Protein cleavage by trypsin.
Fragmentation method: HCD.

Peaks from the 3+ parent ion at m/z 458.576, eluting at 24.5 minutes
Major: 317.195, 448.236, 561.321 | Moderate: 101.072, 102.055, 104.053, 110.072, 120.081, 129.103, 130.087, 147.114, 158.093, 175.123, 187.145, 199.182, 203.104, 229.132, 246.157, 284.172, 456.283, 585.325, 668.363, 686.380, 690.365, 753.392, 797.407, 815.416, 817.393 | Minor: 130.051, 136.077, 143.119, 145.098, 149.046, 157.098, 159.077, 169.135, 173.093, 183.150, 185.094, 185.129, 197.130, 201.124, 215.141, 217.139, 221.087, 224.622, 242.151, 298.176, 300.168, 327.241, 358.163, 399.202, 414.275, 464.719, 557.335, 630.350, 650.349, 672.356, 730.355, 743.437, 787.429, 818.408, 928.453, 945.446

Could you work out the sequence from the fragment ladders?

The 3+ precursor ion, m/z 458.576, has neutral mass 1372.706 Da.

Reading from the C-terminal end, the y series starts at water plus a proton (19.018):
y1 147.114: +128.096 = K
y2 284.172: +137.058 = H
y3 399.202: +115.030 = D
y 730.355: +331.153 = unidentified residues
y 817.393: +87.038 = S
y 945.446: +128.053 = Q
MH+ exceeds the last y ion by 428.27, corresponding to unidentified residues

b ladder from the N-terminus, baseline proton = 1.007:
b2 203.104: +202.097 = a gap (could be A + M, or C + V, or T + T, in either order)
b 557.335: +354.231 = unidentified residues

Between the cleavages of b 203.104 and y 945.446, by the precursor mass: 226.17 = a gap consistent with L/I + L/I

What the steps support is {202.097}{226.17}QS{331.153}DHK; they leave the rest open.

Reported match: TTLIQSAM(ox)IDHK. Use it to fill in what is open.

202.097 Da is TT, whose residues add up to 202.095.
226.17 Da is LI, whose residues add up to 226.168.
331.153 Da is AM(ox)I, whose residues add up to 331.157.
The whole peptide comes to 1372.702 Da, against 1372.706 measured.

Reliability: 99%
Identified fragments:
147.114,y(1)
284.172,y(2)
399.202,y(3)
730.355,y(6)
817.393,y(7)
945.446,y(8)
203.104,b(2)
557.335,b(5)
129.103,y(1)-H2O
130.087,y(1)-NH3
753.392,y(7)-CH4SO
464.719,y(8)-NH3^2
185.094,b(2)-H2O
298.176,b(3)-H2O
101.072,immonium Q
104.053,immonium M
110.072,immonium H
Probably mixed in: KVVEETELMAAR [z=3] - y(2) 246.157, y(3) 317.195, b(3) 327.241, y(4) 448.236, b(4) 456.283, y(5) 561.321, b(5) 585.325, b(6) 686.380, y(6) 690.365, b(7) 815.416